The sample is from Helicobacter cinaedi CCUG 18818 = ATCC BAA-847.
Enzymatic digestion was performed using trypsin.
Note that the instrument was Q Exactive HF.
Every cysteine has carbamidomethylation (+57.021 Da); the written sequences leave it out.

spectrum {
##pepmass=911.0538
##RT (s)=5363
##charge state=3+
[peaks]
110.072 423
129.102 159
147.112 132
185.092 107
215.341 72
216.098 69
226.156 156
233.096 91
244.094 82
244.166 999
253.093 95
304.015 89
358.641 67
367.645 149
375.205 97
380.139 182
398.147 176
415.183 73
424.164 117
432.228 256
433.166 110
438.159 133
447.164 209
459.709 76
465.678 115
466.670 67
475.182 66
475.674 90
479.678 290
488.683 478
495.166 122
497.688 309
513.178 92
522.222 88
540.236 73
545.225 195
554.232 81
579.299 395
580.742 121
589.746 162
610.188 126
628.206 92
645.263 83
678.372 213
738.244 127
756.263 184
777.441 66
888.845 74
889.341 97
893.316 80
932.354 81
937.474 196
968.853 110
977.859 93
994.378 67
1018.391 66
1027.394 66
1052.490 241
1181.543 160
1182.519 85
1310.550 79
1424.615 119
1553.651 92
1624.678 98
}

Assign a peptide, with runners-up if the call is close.
  EMHDN[Deamidated]GAHTLAENEEDCVVFGMPK	99%

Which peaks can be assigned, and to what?
- 110.072: immonium H
- 129.102: y1-H2O
- 147.112: y1
- 216.098: int(EN-CO)
- 226.156: y2-H2O
- 233.096: a2
- 244.094: int(EN)
- 244.166: y2
- 253.093: int(HD)
- 375.205: y3
- 380.139: b3-H2O
- 398.147: b3
- 432.228: y4
- 438.159: b8-H2O++
- 447.164: b8++
- 488.683: b9-H2O++
- 495.166: b4-H2O
- 497.688: b9++
- 513.178: b4
- 545.225: b10-H2O++
- 554.232: b10++
- 579.299: y5
- 580.742: b11-H2O++
- 589.746: b11++
- 610.188: b5-H2O
- 628.206: b5
- 645.263: b12-H2O++
- 678.372: y6
- 738.244: b7-H2O
- 756.263: b7
- 777.441: y7
- 888.845: b16-H2O++
- 889.341: b16-NH3++
- 893.316: b8
- 937.474: y8
- 968.853: b17-H2O++
- 977.859: b17++
- 994.378: b9
- 1018.391: b18-H2O++
- 1027.394: b18++
- 1052.490: y9
- 1181.543: y10
- 1310.550: y11
- 1424.615: y12
- 1553.651: y13
- 1624.678: y14

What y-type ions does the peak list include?
y1, y2, y3, y4, y5, y6, y7, y8, y9, y10, y11, y12, y13 and y14.

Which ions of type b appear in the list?
b3, b4, b5, b7, b8, b9, b10, b11, b17 and b18.

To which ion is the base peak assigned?
What appears at m/z 244.166 is y2, namely the last 2 residues (PK), charge 1+.